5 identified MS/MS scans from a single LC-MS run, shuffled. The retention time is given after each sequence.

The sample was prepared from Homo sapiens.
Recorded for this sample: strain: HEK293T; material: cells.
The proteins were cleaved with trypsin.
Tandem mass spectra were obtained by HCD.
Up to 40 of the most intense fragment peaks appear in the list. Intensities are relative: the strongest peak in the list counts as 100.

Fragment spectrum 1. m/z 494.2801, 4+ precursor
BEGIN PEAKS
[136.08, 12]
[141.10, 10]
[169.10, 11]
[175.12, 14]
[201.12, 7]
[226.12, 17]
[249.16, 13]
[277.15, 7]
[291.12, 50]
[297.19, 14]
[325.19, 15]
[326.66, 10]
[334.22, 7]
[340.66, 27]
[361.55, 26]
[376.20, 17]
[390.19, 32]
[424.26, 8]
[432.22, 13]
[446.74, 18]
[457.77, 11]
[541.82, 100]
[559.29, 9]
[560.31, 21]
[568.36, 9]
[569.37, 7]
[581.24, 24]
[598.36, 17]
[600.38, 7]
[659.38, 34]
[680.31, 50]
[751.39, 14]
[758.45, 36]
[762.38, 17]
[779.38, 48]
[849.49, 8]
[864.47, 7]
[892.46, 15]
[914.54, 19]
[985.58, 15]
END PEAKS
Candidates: {"HRDGDVVLPAGVVVKQER": 0.99}
Fragment assignments:
BEGIN PEAKS
[136.08, 12] ?
[141.10, 10] internal PA-CO
[169.10, 11] internal PA
[175.12, 14] y1+
[201.12, 7] ?
[226.12, 17] internal PAG
[249.16, 13] ?
[277.15, 7] ?
[291.12, 50] b5++
[297.19, 14] ?
[325.19, 15] internal PAGV
[326.66, 10] ?
[334.22, 7] ?
[340.66, 27] b6++
[361.55, 26] y10+++
[376.20, 17] ?
[390.19, 32] b7++
[424.26, 8] internal PAGVV
[432.22, 13] y3+
[446.74, 18] b8++
[457.77, 11] y8++
[541.82, 100] y10++
[559.29, 9] b11++
[560.31, 21] y4+
[568.36, 9] ?
[569.37, 7] ?
[581.24, 24] b5+
[598.36, 17] y11++
[600.38, 7] ?
[659.38, 34] y5+
[680.31, 50] b6+
[751.39, 14] a7+
[758.45, 36] y6+
[762.38, 17] ?
[779.38, 48] b7+
[849.49, 8] ?
[864.47, 7] a8+
[892.46, 15] b8+
[914.54, 19] y8+
[985.58, 15] y9+
END PEAKS
RT: 65.9 min

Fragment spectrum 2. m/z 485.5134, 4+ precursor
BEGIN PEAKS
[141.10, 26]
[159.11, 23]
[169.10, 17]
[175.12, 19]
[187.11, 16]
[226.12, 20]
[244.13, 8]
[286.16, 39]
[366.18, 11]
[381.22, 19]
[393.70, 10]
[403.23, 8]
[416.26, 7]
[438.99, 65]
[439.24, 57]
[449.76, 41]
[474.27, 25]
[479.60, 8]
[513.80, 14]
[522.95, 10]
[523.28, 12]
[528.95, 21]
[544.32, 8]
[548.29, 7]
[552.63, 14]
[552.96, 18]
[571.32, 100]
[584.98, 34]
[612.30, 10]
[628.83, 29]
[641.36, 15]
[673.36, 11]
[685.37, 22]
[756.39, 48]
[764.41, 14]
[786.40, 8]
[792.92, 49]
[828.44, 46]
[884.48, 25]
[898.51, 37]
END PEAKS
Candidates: {"VSPAGGTLDDKPKEQLQR": 0.99}
Fragment assignments:
BEGIN PEAKS
[141.10, 26] ?
[159.11, 23] a2+
[169.10, 17] b2-H2O+
[175.12, 19] y1+
[187.11, 16] b2+
[226.12, 20] internal PAG
[244.13, 8] internal DK
[286.16, 39] ?
[366.18, 11] ?
[381.22, 19] y9+++
[393.70, 10] ?
[403.23, 8] ?
[416.26, 7] y3+
[438.99, 65] y16++++
[439.24, 57] y16++++ isotope
[449.76, 41] y7++
[474.27, 25] ?
[479.60, 8] ?
[513.80, 14] y8++
[522.95, 10] ?
[523.28, 12] ?
[528.95, 21] y14+++
[544.32, 8] y4+
[548.29, 7] ?
[552.63, 14] y15+++
[552.96, 18] y15+++ isotope
[571.32, 100] y9++
[584.98, 34] y16+++
[612.30, 10] ?
[628.83, 29] y10++
[641.36, 15] ?
[673.36, 11] y5+
[685.37, 22] y11++
[756.39, 48] ?
[764.41, 14] y13++
[786.40, 8] ?
[792.92, 49] y14++
[828.44, 46] y15++
[884.48, 25] ?
[898.51, 37] y7+
END PEAKS
RT: 40.2 min

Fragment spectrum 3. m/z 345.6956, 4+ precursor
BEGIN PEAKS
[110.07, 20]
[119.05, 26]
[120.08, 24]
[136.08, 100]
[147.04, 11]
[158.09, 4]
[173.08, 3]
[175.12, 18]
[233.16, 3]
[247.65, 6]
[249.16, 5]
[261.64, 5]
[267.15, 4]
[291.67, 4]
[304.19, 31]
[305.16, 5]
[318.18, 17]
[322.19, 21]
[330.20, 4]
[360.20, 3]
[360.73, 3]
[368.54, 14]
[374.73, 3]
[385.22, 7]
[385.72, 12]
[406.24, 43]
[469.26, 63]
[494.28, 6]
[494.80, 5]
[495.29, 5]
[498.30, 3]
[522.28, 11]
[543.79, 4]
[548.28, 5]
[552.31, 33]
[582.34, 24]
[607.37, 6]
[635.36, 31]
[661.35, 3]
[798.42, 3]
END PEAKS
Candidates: {"YIDRIHIFFR": 0.99}
Fragment assignments:
BEGIN PEAKS
[110.07, 20] Imm-H
[119.05, 26] ?
[120.08, 24] Imm-F
[136.08, 100] Imm-Y
[147.04, 11] ?
[158.09, 4] y1-NH3+
[173.08, 3] ?
[175.12, 18] y1+
[233.16, 3] ?
[247.65, 6] ?
[249.16, 5] a2+
[261.64, 5] ?
[267.15, 4] ?
[291.67, 4] y4++
[304.19, 31] ?
[305.16, 5] y2-NH3+
[318.18, 17] ?
[322.19, 21] y2+
[330.20, 4] y7+++
[360.20, 3] y5++
[360.73, 3] ?
[368.54, 14] y8+++
[374.73, 3] ?
[385.22, 7] internal IDR
[385.72, 12] ?
[406.24, 43] y9+++
[469.26, 63] y3+
[494.28, 6] ?
[494.80, 5] y7++
[495.29, 5] y7++ isotope
[498.30, 3] internal IDRI
[522.28, 11] internal DRIH
[543.79, 4] y8-NH3++
[548.28, 5] b4+
[552.31, 33] y8++
[582.34, 24] y4+
[607.37, 6] ?
[635.36, 31] ?
[661.35, 3] ?
[798.42, 3] b6+
END PEAKS
RT: 98.7 min

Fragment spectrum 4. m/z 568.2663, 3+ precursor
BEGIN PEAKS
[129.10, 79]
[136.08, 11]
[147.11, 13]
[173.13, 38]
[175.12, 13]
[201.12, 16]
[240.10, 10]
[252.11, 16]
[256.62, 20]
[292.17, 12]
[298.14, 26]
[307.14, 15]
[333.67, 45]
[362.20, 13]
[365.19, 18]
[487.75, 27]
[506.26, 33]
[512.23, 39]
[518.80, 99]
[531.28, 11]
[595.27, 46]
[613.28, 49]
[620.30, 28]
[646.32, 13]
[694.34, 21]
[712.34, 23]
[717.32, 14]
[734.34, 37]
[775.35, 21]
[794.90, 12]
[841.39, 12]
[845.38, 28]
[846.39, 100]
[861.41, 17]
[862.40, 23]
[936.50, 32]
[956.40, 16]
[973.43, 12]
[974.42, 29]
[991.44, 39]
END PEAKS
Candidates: {"HNLM(+15.99)TVEQNNGSSQK": 0.99}
Fragment assignments:
BEGIN PEAKS
[129.10, 79] y1-H2O+
[136.08, 11] ?
[147.11, 13] y1+
[173.13, 38] internal TV-CO
[175.12, 13] ?
[201.12, 16] internal TV
[240.10, 10] ?
[252.11, 16] b2+
[256.62, 20] b4++
[292.17, 12] ?
[298.14, 26] b5-H2O++
[307.14, 15] b5++
[333.67, 45] ?
[362.20, 13] y3+
[365.19, 18] b3+
[487.75, 27] ?
[506.26, 33] y5+
[512.23, 39] b4+
[518.80, 99] ?
[531.28, 11] ?
[595.27, 46] b5-H2O+
[613.28, 49] b5+
[620.30, 28] y6+
[646.32, 13] ?
[694.34, 21] b6-H2O+
[712.34, 23] b6+
[717.32, 14] y7-NH3+
[734.34, 37] y7+
[775.35, 21] ?
[794.90, 12] ?
[841.39, 12] b7+
[845.38, 28] y8-NH3+
[846.39, 100] ?
[861.41, 17] ?
[862.40, 23] y8+
[936.50, 32] ?
[956.40, 16] ?
[973.43, 12] y9-H2O+
[974.42, 29] y9-NH3+
[991.44, 39] y9+
END PEAKS
RT: 18.0 min

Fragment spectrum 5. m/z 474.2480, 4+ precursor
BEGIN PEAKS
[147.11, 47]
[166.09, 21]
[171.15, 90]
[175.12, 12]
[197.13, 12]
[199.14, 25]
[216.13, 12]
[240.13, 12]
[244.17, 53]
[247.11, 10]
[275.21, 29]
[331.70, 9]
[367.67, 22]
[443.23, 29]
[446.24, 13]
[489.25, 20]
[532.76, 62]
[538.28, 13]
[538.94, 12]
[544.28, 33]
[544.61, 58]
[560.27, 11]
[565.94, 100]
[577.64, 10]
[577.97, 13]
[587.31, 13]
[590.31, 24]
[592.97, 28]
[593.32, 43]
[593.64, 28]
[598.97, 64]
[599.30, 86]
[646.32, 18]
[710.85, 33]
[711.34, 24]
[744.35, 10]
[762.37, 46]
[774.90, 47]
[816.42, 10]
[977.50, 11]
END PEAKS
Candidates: {"VVM(+15.99)KENISSKGDEGEKK": 0.99}
Fragment assignments:
BEGIN PEAKS
[147.11, 47] y1+
[166.09, 21] ?
[171.15, 90] a2+
[175.12, 12] ?
[197.13, 12] ?
[199.14, 25] b2+
[216.13, 12] internal SK
[240.13, 12] ?
[244.17, 53] ?
[247.11, 10] internal VM(+15.99)
[275.21, 29] y2+
[331.70, 9] ?
[367.67, 22] ?
[443.23, 29] ?
[446.24, 13] ?
[489.25, 20] y9++
[532.76, 62] y10++
[538.28, 13] ?
[538.94, 12] ?
[544.28, 33] ?
[544.61, 58] ?
[560.27, 11] ?
[565.94, 100] y15+++
[577.64, 10] ?
[577.97, 13] ?
[587.31, 13] ?
[590.31, 24] y5+
[592.97, 28] ?
[593.32, 43] ?
[593.64, 28] ?
[598.97, 64] y16+++
[599.30, 86] y16+++ isotope
[646.32, 18] y12++
[710.85, 33] y13++
[711.34, 24] ?
[744.35, 10] y7-H2O+
[762.37, 46] y7+
[774.90, 47] y14++
[816.42, 10] ?
[977.50, 11] y9+
END PEAKS
RT: 13.4 min